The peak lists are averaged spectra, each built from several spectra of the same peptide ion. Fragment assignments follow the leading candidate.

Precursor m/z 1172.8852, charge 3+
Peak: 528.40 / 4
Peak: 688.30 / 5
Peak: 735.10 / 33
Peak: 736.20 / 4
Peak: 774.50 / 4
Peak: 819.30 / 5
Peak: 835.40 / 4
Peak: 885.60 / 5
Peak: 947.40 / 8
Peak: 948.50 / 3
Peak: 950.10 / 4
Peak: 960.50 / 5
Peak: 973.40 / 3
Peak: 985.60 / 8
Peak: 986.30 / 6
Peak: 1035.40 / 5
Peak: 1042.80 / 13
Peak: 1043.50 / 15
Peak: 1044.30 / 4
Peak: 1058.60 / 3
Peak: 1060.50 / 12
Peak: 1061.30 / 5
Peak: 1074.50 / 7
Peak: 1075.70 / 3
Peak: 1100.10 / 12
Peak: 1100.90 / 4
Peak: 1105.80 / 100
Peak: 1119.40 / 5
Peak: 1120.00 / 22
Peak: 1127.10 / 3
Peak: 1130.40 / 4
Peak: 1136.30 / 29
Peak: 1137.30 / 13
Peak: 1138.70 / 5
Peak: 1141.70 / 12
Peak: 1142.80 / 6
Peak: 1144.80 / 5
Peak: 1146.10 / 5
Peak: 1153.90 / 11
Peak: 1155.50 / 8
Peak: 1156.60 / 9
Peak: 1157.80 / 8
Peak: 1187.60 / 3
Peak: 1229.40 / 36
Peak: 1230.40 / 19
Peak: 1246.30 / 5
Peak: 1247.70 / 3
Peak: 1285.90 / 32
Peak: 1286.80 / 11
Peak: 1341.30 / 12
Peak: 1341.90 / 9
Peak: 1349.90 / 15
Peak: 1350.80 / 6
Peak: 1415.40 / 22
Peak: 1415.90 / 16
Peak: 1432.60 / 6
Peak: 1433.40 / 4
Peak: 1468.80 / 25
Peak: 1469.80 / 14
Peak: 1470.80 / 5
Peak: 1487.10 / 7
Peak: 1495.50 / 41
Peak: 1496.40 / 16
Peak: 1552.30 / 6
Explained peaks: 528.40 b5 | 688.30 b6 | 735.10 y13^2 | 774.50 y6 | 819.30 b7 | 947.40 b8 | 948.50 b8 isotope | 950.10 y17^2 | 960.50 y8 | 985.60 y18^2 | 1042.80 y19^2 | 1060.50 b9 | 1061.30 b9 isotope | 1074.50 y9 | 1075.70 y9 isotope | 1105.80 y29^3 | 1136.30 y20^2 | 1156.60 b21-18^2 | 1187.60 y10 | 1229.40 y22^2 | 1285.90 y23^2 | 1349.90 y24^2 | 1415.40 y25^2 | 1432.60 b12 | 1433.40 b12 isotope | 1468.80 y13 | 1469.80 y13 isotope | 1495.50 y26^2
First choice: SDPDLC[+57.0215]MQLDAWDAETSIPALLNGEHSVLYR
Posterior probability: 0.99
Elemental formula: C152H234N40O52S2; Share of listed intensity explained: 61%; Protein match: Uncharacterized protein YebV (yebV, P64503); Organism: Escherichia coli

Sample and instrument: The sample derives from Escherichia coli. The technique used to fragment the peptides was CID. Fragments were measured at unit resolution, so match them within 0.5 m/z.